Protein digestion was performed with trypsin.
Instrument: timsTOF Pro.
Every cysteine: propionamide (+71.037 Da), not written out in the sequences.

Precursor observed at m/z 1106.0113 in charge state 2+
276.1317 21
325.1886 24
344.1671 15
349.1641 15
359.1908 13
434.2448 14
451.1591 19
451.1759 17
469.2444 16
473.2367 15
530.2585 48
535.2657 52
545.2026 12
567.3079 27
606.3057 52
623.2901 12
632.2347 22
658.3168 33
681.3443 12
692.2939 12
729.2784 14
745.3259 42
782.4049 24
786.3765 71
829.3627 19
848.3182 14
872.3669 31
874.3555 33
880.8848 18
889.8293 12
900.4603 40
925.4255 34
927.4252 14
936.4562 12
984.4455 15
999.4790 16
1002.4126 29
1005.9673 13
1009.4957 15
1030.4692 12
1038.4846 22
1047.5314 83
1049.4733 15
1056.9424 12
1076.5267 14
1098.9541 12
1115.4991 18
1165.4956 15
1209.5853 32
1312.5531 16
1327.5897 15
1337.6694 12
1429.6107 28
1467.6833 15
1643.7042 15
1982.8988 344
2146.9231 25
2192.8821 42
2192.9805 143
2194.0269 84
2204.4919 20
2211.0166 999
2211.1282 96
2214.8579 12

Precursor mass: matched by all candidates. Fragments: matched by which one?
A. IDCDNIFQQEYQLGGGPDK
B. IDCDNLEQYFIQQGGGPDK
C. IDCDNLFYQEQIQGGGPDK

Option B, IDCDNLEQYFIQQGGGPDK. Per candidate, the matched b and y ions number 7 for A, 15 for B and 9 for C.

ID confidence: 99%
Marked peaks:
  359.1908 y3
  473.2367 y5
  530.2585 y6
  632.2347 b5
  658.3168 y7
  745.3259 b6
  786.3765 y8
  874.3555 b7
  1002.4126 b8
  1049.4733 y18^2+
  1165.4956 b9
  1209.5853 y11
  1312.5531 b10
  1337.6694 y12
  1982.8988 y17
  2211.0166 precursor